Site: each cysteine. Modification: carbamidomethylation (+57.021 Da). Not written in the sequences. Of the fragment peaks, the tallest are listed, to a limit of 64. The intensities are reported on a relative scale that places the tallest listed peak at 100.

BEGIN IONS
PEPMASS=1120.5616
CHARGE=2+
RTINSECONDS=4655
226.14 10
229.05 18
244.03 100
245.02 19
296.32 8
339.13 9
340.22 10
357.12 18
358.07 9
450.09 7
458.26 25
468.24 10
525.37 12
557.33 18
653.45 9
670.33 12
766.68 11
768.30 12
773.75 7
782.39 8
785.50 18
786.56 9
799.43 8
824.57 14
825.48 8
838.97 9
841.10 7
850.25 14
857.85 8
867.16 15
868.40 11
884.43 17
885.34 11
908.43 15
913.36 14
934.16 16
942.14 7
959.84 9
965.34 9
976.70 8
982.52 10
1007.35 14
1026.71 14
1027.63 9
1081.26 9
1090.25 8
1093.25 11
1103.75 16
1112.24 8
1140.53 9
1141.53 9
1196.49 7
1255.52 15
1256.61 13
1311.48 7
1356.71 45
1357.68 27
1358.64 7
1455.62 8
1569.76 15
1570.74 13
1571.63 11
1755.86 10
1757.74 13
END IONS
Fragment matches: 244.03 (y(2)) | 458.26 (y(4)) | 557.33 (y(5)) | 670.33 (y(6)) | 799.43 (y(7)) | 913.36 (y(8)) | 1026.71 (y(9)) | 1140.53 (y(10)) | 1255.52 (y(11)) | 1356.71 (y(12)) | 1455.62 (y(13)) | 1569.76 (y(14)) | 850.25 (y(15)^2+) | 1755.86 (y(16)) | 229.05 (b(3)) | 884.43 (b(9)) | 226.14 (y(2)-H2O) | 782.39 (y(7)-NH3) | 841.10 (y(15)-H2O^2+) | 468.24 (b(5)-NH3) | 525.37 (b(6)-NH3) | 768.30 (b(8)-NH3) | 867.16 (b(9)-NH3) | 1196.49 (b(12)-H2O) | 339.13 (b(4)-H2O or y(3)-H2O) | 340.22 (b(4)-NH3 or y(3)-NH3) | 357.12 (b(4) or y(3)) | 653.45 (y(6)-NH3 or b(7)-H2O) | 785.50 (y(14)^2+ or b(8)) | 885.34 (b(9) iso1) | 1027.63 (y(9) iso1) | 1256.61 (y(11) iso1) | 1357.68 (y(12) iso1)
Candidate peptides:
* GNGQQGENVTDNLNEIVTIPK [99%]
Chemical formula: C93H154N28O36 | Monoisotopic mass: 2239.1081 Da | Source protein: DNA ligase (ligA, D6GSC4) | Taxon: Filifactor alocis | Observed mass: 2239.109 Da | Order not fixed by the main ion series: G1-G3, T18-I19, P20-K21

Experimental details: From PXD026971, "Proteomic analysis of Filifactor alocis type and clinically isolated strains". The origin of the sample is Filifactor alocis. Sample conditions: material: cells; medium: fastidious anaerobe agar; time: 3 days; extract: tryptic digest (PreOmics iST). Protease for the digest: trypsin. Spectra from Orbitrap Fusion, fragmentation method HCD. Fragments were measured at unit resolution, so match them within 0.5 m/z.